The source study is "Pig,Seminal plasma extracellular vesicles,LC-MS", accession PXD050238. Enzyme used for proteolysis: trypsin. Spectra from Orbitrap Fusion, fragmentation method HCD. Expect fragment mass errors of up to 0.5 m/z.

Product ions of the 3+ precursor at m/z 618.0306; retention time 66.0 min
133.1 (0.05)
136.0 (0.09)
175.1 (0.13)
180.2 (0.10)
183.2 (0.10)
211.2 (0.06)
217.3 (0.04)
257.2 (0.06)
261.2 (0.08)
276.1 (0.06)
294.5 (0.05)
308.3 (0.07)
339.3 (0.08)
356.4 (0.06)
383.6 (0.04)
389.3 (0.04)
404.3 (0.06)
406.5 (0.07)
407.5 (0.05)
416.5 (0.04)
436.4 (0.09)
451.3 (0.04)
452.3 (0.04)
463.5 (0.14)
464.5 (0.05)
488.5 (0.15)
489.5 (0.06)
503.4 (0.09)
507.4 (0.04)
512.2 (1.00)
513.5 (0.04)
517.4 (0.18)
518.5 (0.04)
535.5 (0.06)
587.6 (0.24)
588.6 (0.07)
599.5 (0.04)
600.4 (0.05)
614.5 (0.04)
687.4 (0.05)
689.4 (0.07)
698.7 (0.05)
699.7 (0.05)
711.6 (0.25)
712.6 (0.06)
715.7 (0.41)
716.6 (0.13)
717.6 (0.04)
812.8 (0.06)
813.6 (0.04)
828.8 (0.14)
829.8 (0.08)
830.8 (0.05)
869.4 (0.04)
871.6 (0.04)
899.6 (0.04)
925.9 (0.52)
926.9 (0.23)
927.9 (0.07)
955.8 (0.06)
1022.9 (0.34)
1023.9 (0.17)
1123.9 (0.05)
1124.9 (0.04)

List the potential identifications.
LM[Oxidation]QQVLTPPIQVSLLR
Match probability: 99%

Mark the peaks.
175.1 y(1), 261.2 b(2), 389.3 b(3), 463.5 y(8)^2, 488.5 y(4), 489.5 y(4) iso1, 512.2 y(9)^2, 517.4 b(4), 518.5 b(4) iso1, 587.6 y(5), 588.6 y(5) iso1, 599.5 b(5)-NH3, 698.7 y(6)-NH3, 711.6 b(6)-H2O, 715.7 y(6), 716.6 y(6) iso1, 828.8 y(7), 829.8 y(7) iso1, 925.9 y(8), 926.9 y(8) iso1, 1022.9 y(9), 1023.9 y(9) iso1, 1123.9 y(10), 1124.9 y(10) iso1

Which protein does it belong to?
Mucin 20, cell surface associated (MUC20, F6Q8N2), residues 550 to 565.

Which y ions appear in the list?
y1, y4, y5, y6, y7, y8, y9 and y10.